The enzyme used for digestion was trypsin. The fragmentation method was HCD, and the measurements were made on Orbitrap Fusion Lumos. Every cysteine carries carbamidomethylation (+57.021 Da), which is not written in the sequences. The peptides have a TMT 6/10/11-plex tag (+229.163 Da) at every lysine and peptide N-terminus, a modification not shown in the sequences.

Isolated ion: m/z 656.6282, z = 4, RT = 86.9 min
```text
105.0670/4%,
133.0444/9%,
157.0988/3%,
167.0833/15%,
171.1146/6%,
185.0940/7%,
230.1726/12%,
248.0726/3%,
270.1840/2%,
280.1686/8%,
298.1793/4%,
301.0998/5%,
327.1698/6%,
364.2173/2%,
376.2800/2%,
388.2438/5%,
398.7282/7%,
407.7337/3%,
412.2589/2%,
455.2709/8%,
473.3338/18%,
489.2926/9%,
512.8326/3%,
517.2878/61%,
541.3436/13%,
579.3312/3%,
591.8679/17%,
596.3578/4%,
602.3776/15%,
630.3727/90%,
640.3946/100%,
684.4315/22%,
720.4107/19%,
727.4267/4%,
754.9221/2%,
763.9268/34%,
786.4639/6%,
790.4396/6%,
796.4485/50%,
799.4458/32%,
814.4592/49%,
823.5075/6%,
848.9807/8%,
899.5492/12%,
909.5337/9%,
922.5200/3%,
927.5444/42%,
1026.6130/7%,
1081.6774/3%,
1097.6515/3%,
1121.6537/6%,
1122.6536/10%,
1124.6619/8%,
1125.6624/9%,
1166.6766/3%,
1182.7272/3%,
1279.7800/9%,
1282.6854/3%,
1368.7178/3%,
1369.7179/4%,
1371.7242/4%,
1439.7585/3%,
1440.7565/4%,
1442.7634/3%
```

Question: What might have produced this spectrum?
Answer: GTEIPSLVASCPTGAIRPNPK
Certainty: 99%
Not ruled out: n/a

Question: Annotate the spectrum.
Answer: {"imm. C(cam)": 133.0444, "int PS-CO": 157.0988, "int PS-H2O": 167.0833, "int VA": 171.1146, "int PS": 185.0940, "intact tag": 230.1726, "int SC": 248.0726, "int IPS-H2O": 280.1686, "int IPS": 298.1793, "int PTGA": 327.1698, "y1": 376.2800, "b2": 388.2438, "y5-NH3²⁺": 412.2589, "y2": 473.3338, "a3": 489.2926, "y7²⁺": 512.8326, "b3": 517.2878, "y8²⁺": 541.3436, "y9²⁺": 591.8679, "int PTGAIR": 596.3578, "a4": 602.3776, "b4": 630.3727, "y10²⁺": 640.3946, "y4": 684.4315, "y11²⁺": 720.4107, "b5": 727.4267, "y12-H2O²⁺": 754.9221, "y12²⁺": 763.9268, "a6": 786.4639, "y13-H2O²⁺": 790.4396, "b6-H2O": 796.4485, "y13²⁺": 799.4458, "b6": 814.4592, "y5-NH3": 823.5075, "y14²⁺": 848.9807, "a7": 899.5492, "b7-H2O": 909.5337, "b7": 927.5444, "b8": 1026.6130, "y8": 1081.6774, "b9": 1097.6515, "b10-H2O": 1166.6766, "y9": 1182.7272, "y10": 1279.7800}

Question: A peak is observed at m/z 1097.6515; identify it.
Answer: At m/z 1097.6515 the ion is b9, which denotes the first 9 residues (GTEIPSLVA), charge 1+.

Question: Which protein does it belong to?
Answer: Sulfite reductase, dissimilatory-type beta subunit (Dhaf_0253, B8G0Q2), residues 199 to 219.